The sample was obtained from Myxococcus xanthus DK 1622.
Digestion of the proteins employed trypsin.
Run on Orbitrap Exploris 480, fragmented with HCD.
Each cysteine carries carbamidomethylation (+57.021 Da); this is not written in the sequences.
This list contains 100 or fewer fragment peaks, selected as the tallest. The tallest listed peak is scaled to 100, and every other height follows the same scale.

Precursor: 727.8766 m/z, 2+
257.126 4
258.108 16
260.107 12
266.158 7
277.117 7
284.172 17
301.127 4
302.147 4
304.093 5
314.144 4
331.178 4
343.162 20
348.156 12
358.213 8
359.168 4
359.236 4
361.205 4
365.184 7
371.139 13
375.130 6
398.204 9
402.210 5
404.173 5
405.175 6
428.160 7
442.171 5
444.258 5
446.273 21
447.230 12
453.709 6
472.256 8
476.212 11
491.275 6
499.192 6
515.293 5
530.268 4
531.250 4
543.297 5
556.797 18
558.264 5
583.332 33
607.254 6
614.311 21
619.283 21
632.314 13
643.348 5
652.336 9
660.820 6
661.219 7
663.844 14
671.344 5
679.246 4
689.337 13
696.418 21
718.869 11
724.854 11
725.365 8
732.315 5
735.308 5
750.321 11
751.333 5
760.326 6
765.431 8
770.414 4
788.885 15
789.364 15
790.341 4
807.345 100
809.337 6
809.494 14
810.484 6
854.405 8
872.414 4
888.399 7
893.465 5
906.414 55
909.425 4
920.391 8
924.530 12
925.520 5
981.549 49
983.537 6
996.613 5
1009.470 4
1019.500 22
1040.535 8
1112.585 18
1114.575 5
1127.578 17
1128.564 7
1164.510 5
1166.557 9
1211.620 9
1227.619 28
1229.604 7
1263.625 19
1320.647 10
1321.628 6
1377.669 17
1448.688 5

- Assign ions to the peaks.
  * 359.236 = y3 +ALR
* 446.273 = y4 +S
* 583.332 = y5 +H
* 696.418 = y6 +L
* 809.494 = y7 +L
* 924.530 = y8 +D
* 981.549 = y9 +G
* 491.275 = y9^2
* 1112.585 = y10 +M
* 556.797 = y10^2
* 1227.619 = y11 +D
* 614.311 = y11^2
* 663.844 = y12^2 +V
* 343.162 = b4
* 872.414 = b9
* 1009.470 = b10 +H
* 854.405 = b9-H2O
* 718.869 = precursor-H2O^2
* 304.093 = internal DMG

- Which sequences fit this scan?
  GAVDMGDLLHSALR
Reliability: firm, 99%
Probable second peptide in the scan: AFEQMGAAGGPFLVGMGDYHK (3+), giving y2 284.172, b3 348.156, b4 476.212, b5 607.254, y5 619.283, b7 735.308, y6 750.321, y7 807.345, y8 906.414, b10 920.391, y9 1019.500, b12 1164.510, y11 1263.625, y12 1320.647, y13 1377.669, y14 1448.688